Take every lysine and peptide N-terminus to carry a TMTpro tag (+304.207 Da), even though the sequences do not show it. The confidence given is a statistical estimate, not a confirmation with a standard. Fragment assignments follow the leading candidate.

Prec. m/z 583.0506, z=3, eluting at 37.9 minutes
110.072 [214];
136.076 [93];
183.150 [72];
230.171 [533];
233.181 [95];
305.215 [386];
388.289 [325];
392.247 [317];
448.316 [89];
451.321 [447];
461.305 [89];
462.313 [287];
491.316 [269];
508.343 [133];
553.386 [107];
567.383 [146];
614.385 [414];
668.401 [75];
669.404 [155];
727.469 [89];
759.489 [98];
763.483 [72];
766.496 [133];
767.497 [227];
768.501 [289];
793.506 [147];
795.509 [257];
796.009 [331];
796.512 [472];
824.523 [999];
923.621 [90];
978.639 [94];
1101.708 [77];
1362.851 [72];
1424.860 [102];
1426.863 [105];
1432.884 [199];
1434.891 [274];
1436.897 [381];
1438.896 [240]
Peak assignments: y4 = 824.523, y1 = 451.321, y2 = 614.385, intact tag = 305.215, b1 = 392.247, b3++ = 462.313, b2 = 491.316, b5++ = 567.383, immonium Y = 136.076, b3 = 923.621, y3 = 727.469
Likeliest peptide: SVKPIYK
Match probability: 99%
Competing matches: none close
Modified residues: only the fixed ones
Molecular formula: C64[13C]21H142N12[15N]6O19
Share of listed intensity explained: 39%
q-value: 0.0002
From protein: Large ribosomal subunit protein mL66 (Mrps18a, Q99N85)
Location: 158-164
Organism: Mus musculus

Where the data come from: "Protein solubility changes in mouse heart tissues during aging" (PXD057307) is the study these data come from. The biological source of the sample is Mus musculus. The enzyme used for digestion was trypsin. Recorded with HCD fragmentation (instrument: Q Exactive HF).